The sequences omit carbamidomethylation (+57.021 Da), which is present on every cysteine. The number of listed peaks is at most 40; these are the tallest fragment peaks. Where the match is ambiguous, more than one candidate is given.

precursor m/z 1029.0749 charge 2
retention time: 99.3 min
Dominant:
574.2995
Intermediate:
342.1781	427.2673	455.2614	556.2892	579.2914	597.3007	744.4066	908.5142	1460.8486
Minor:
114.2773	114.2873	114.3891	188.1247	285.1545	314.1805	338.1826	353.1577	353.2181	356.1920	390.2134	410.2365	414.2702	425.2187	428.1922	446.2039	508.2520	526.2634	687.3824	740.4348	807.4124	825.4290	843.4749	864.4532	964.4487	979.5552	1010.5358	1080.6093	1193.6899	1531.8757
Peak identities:
414.2702  y4
740.4348  y7
908.5142  y9
979.5552  y10
1080.6093  y11
1193.6899  y12
1460.8486  y15
1531.8757  y16
338.1826  b3
425.2187  b4
526.2634  b5
597.3007  b6
864.4532  b9
508.2520  b5-H2O
579.2914  b6-H2O
Peptide: SLHSTAPAVLTAPAPTQPVAK
Match confidence: firm
Lower-ranked matches: n/a
Modifications: none
Molecular formula: C92H153N25O28
Calculated mass: 2056.1317 Da
Precursor error: +1.7 ppm
Explained intensity: 23%
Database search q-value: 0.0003
Order not fixed by the main ion series: S1-H3, P7-V9, P13-A14, P15-Q17, P18-K21

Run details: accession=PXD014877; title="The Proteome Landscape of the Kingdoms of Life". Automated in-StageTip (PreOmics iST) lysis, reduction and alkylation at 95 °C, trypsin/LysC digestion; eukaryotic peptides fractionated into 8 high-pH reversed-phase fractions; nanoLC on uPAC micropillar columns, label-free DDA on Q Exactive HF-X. Sample details: organism: Gallus gallus; fraction: high-pH fraction 7. Proteins were subjected to digestion with trypsin. Method used for fragmentation: HCD.